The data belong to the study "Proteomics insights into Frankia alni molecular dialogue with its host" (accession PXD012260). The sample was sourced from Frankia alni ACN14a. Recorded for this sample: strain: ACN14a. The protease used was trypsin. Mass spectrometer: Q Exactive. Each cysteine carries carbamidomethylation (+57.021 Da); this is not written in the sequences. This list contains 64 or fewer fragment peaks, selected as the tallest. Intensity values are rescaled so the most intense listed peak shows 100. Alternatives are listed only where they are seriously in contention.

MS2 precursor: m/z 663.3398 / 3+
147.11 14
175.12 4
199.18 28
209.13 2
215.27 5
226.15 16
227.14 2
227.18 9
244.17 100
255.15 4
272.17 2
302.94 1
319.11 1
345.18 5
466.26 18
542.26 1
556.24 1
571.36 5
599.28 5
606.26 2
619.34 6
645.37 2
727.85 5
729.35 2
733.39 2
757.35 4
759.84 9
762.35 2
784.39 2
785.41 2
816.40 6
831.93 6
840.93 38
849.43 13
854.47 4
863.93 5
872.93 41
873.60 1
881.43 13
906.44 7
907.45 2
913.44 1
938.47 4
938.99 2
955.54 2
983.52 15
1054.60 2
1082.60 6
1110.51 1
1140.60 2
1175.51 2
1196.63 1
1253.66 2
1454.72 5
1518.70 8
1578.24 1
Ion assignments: 147.11 y1 +K, 244.17 y2 +P, 849.43 y8, 906.44 y9 +G, 881.43 y17 2+, 227.18 b2 +LL, 571.36 b5 +TSR, 854.47 b8 +PGE, 983.52 b9 +E, 1082.60 b10 +V, 1196.63 b12 +GG, 1253.66 b13 +G, 872.93 b17 2+, 226.15 y2-H2O, 227.14 y2-NH3, 863.93 b17-H2O 2+, 199.18 a2, 1054.60 a10, 319.11 int. GGGM[+15.9949], 345.18 int. KTD
Sequence: LLTSRPGEEVGGGM[+15.9949]KTDPK 99%
Formula: C83H142N24O30S; Calculated mass: 1987.0044 Da; Mass error: -3.5 ppm; Cleavages seen: 10 of 18; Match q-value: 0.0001; Protein: Uncharacterized protein (FRAAL6510, Q0RBQ1); Position in protein: 316-334; Precursor neutral mass: 1986.998 Da; Stretches of unproven order: T3-R5, P6-E8, M14-D17